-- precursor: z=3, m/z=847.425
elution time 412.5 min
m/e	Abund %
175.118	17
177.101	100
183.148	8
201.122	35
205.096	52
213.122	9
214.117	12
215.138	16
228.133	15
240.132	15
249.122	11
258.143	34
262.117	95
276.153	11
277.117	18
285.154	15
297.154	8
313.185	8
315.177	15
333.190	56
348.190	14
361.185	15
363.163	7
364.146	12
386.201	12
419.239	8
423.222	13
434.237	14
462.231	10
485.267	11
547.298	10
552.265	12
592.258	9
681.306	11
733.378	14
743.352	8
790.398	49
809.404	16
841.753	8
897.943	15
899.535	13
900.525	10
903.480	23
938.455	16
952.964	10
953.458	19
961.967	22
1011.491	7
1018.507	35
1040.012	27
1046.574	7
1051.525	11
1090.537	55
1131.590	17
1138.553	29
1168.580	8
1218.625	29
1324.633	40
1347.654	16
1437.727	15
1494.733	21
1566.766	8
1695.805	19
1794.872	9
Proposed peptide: GFGVTGVQVEELWSLEKEEFEK, probability 99%
Elemental formula: C116H174N26O38
Backbone bonds with an ion: 19 of 21
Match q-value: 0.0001
From protein: Ubiquitin carboxyl-terminal hydrolase (TRIADDRAFT_50992, B3SA37)
Protein positions: 26-47
Measured neutral mass: 2539.253 Da
Labelled peaks: a2 177.101 | b3 262.117 | a4 333.190 | y18^2+ 1090.537 | b2 205.096 | y10 1324.633 | internal-VT 201.122 | y2-H2O 258.143 | y9 1138.553 | y17^2+ 1040.012 | y15^2+ 961.967 | y15-NH3^2+ 953.458 | y13 1695.805 | internal-EF 277.117 | y6 809.404 | y7 938.455 | y14^2+ 897.943 | internal-VQ 228.133 | b4 361.185 | y11 1437.727 | internal-GVQ 285.154 | a5 434.237 | y3 423.222 | internal-TGVQ 386.201 | y4 552.265 | y2 276.153 | y8 1051.525 | y5 681.306 | internal-EF-CO 249.122 | b5 462.231 | y15-H2O^2+ 952.964 | y14 1794.872 | y20^2+ 1168.580 | y12 1566.766 | parent-NH3^3+ 841.753 | y16^2+ 1011.491

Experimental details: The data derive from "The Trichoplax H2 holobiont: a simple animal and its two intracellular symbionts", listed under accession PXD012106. This one is from Trichoplax sp. H2. Recorded for this sample: material: whole animals. Proteins were cut into peptides with trypsin. Fragmentation was carried out by HCD, with Q Exactive as the instrument.